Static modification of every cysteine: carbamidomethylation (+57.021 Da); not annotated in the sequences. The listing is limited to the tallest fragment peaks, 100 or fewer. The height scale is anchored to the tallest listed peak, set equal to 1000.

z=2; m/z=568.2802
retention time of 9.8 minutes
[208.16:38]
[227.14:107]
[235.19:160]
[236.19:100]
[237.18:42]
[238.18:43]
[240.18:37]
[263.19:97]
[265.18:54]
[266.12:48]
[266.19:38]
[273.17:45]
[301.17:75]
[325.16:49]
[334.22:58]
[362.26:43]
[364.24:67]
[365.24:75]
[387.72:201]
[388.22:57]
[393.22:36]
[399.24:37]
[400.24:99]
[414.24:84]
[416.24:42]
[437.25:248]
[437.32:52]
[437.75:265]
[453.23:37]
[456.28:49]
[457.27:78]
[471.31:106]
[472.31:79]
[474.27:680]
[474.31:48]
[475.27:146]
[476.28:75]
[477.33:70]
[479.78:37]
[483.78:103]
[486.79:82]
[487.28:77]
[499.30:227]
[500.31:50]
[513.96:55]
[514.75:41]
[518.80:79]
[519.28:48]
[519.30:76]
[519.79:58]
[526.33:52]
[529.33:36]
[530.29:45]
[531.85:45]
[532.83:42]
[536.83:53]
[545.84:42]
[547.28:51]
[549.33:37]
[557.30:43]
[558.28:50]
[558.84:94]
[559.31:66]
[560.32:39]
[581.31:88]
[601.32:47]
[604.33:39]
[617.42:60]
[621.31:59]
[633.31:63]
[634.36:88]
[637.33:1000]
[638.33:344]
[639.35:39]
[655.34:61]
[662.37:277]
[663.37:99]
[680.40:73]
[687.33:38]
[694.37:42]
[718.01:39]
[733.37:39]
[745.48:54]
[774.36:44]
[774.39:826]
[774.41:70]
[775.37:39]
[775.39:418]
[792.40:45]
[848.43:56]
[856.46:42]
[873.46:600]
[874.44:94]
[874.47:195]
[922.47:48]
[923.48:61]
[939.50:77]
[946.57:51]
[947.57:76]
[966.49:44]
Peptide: YVVHYPSDR
Confidence: confident
Modified residues: none
Precursor mass error: +0.0 ppm
Intensity explained: 52%
Cleavages seen: 5 of 8
Peptide ends: one end was not made by the enzyme
Residues whose order the peaks leave open: P6-R9
Fragment annotation: a2 235.19 | b2 263.19 | y2-NH3 273.17 | a3 334.22 | b3 362.26 | y6++ 387.72 | y7++ 437.25 | y4-H2O 456.28 | y4-NH3 457.27 | a4 471.31 | y4 474.27 | y8++ 486.79 | b4 499.30 | b4 13C 500.31 | a5 634.36 | y5 637.33 | y5 13C 638.33 | b5 662.37 | b5 13C 663.37 | y6 774.39 | y7-NH3 856.46 | y7 873.46 | y7 13C 874.44

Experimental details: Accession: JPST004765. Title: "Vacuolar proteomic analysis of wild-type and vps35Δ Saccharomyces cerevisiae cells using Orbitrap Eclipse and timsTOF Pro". The biological material was derived from Saccharomyces cerevisiae. Vacuoles isolated from stationary-phase yeast cells; label-free LC-MS/MS acquired on Orbitrap Eclipse and timsTOF Pro for cross-validation. The sample: strain: BY4741; material: isolated vacuoles; genotype: vps35 deletion; time: stationary phase. Enzymatic digestion was performed using trypsin. The fragment scans are low resolution (about ±0.5 m/z).